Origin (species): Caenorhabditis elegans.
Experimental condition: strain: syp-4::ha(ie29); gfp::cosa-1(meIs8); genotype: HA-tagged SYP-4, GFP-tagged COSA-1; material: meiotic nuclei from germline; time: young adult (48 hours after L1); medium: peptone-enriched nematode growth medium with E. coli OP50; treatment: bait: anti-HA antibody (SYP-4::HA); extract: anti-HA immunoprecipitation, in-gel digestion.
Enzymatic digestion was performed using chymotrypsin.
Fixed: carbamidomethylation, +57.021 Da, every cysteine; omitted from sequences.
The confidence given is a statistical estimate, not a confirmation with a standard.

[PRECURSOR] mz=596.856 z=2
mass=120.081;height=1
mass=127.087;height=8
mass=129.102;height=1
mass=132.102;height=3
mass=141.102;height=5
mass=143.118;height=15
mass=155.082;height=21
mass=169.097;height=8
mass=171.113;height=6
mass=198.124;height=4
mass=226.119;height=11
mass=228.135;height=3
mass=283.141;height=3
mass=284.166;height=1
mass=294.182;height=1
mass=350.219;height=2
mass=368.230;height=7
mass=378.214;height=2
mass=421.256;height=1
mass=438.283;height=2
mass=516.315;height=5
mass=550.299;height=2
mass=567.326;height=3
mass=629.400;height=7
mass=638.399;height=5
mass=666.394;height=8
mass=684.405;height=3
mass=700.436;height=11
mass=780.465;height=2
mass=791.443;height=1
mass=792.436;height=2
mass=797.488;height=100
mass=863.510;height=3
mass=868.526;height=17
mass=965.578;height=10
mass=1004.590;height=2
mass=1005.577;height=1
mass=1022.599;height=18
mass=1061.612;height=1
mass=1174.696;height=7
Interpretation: GIGPAPAIREVL, 99%
Modifications: none
Bonds covered: 8 of 11
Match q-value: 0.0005
Protein's organism: Caenorhabditis elegans
Precursor neutral mass: 1191.697 Da
Cleavage: one end was not made by the enzyme
Annotated peaks: 132.102 y1 +L, 516.315 y4 +REV, 629.400 y5 +I, 700.436 y6 +A, 797.488 y7 +P, 868.526 y8 +A, 965.578 y9 +P, 1022.599 y10 +G, 171.113 b2 +GI, 228.135 b3 +G, 1061.612 b11, 780.465 y7-17, 1004.590 y10-18, 1005.577 y10-17, 378.214 b5-18, 143.118 a2, 127.087 int GP-28, 141.102 int PA-28, 155.082 int GP, 169.097 int PA, 226.119 int GPA, 438.283 int PAIR, 567.326 int PAIRE, 666.394 int PAIREV